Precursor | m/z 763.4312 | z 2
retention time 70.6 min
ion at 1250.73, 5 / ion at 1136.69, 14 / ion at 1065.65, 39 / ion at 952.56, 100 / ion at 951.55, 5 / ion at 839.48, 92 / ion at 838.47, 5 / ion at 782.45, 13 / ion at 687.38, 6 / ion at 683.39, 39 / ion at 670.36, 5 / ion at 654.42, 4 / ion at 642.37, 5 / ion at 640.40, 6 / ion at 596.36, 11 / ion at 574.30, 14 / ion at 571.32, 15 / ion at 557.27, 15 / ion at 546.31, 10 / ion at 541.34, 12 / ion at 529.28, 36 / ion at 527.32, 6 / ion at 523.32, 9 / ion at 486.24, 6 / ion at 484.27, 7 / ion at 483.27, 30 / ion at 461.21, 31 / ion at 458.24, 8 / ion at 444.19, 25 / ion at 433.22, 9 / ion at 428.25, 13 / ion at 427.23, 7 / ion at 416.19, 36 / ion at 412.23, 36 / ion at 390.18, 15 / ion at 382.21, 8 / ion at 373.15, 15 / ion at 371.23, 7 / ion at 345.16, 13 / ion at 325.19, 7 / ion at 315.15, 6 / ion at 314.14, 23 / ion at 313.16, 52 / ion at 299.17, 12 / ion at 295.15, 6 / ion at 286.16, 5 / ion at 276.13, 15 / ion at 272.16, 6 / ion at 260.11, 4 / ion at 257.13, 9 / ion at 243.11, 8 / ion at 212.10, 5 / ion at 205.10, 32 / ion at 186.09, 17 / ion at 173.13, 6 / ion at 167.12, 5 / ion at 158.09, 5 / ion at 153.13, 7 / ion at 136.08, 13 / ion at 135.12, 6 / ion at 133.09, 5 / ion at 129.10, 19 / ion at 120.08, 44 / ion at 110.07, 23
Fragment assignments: 952.56: y9+; 839.48: y8+; 313.16: y2+; 120.08: Imm-F; 1065.65: y10+; 683.39: y6+; 412.23: y3+; 205.10: b2+; 461.21: b5+; 483.27: y4+; 444.19: b5-NH3+; 314.14: internal GANA; 186.09: internal AN; 276.13: b3+; 390.18: b4+; 557.27: b6-NH3+; 373.15: b4-NH3+; 574.30: b6+; 1136.69: y11+; 782.45: y7+; 299.17: internal NAI; 596.36: y5+; 546.31: a6+; 433.22: a5+; 257.13: internal ANA; 153.13: y1+; 371.23: internal VSLA; 135.12: y1-H2O+; 295.15: y2-H2O+; 687.38: b7+; 1250.73: y12+; 158.09: internal AN-CO; 670.36: b7-NH3+; 260.11: internal VC[Carbamidomethyl]
Best hit: FGANAILGVSLAVC[Carbamidomethyl]K[Label:13C(6)] (very high)
Explained intensity: 71%
Cleavages seen: 13 of 14
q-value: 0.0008
Observed mass: 1524.848 Da
Residues the ladder does not order: F1-G2

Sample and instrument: Source species: Mus musculus. Experimental condition: material: liver; genotype: Acsf3 knockdown (sh-Acsf3); time: 21 hour; extract: anti-malonyl-lysine antibody enrichment; spike-in: heavy SILAC liver reference mix. The protease here was trypsin. Instrument = Orbitrap Exploris 480; fragmentation = HCD.